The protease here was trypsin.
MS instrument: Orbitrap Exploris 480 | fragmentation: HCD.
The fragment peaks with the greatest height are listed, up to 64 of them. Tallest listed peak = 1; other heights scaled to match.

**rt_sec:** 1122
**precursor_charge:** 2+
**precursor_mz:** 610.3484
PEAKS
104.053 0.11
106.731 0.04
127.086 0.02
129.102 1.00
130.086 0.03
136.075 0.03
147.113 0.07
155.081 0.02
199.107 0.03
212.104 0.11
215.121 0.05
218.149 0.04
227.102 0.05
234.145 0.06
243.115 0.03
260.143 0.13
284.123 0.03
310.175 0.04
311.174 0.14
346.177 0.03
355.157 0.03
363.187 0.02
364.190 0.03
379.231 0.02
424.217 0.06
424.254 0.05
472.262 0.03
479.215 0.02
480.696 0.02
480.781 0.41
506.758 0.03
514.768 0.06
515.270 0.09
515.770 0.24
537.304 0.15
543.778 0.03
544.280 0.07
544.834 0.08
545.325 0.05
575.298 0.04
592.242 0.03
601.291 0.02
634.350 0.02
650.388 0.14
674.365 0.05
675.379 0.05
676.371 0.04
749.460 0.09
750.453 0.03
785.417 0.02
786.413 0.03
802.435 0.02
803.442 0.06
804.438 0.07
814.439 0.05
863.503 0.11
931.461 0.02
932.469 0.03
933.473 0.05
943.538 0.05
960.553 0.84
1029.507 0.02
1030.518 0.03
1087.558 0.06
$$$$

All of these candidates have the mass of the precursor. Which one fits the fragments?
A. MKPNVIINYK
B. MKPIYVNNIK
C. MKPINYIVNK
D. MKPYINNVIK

A.

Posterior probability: 0.99
Explained peaks:
y1: 147.11
y2: 310.18
y3: 424.22
y4: 537.30
y5: 650.39
y6: 749.46
y7: 863.50
y8: 960.55
y8 2+: 480.78
y9 2+: 544.83
b2: 260.14
y1-H2O: 129.10
y1-NH3: 130.09
y8-NH3 2+: 472.26
b2-NH3: 243.12
internal PN: 212.10
internal PNV: 311.17
internal PNVI: 424.25
imm(M): 104.05
imm(Y): 136.08